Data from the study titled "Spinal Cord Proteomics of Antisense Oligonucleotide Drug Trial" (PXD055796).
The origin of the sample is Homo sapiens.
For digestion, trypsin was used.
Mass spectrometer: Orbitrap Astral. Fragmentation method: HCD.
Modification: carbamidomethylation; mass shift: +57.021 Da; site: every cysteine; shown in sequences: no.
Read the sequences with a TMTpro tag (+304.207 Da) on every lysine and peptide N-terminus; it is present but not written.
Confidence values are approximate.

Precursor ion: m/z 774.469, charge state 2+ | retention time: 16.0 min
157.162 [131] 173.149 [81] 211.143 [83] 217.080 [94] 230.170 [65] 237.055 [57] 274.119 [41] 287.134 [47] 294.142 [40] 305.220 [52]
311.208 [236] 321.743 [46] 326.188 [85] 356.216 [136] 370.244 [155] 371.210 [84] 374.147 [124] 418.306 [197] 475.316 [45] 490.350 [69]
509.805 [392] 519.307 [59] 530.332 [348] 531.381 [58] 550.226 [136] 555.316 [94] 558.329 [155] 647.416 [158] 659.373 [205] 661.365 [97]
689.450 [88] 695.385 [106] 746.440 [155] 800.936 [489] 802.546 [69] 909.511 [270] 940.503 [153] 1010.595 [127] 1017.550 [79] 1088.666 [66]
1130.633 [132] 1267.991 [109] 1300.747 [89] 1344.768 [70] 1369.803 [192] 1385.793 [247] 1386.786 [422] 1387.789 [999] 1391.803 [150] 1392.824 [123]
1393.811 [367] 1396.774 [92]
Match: IISAISELLER
Assignment confidence: strong
Competing matches: n/a
Calculated mass: 1546.9255 Da | Share of listed intensity explained: 15% | Backbone bonds with an ion: 6 of 10 | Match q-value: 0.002
Peak labels: y4 at 530.332 | y5 at 659.373 | y9 at 1017.550 | y10 at 1130.633 | b1 at 418.306 | b2 at 531.381 | b4 at 689.450 | b5 at 802.546 | y2-NH3 at 287.134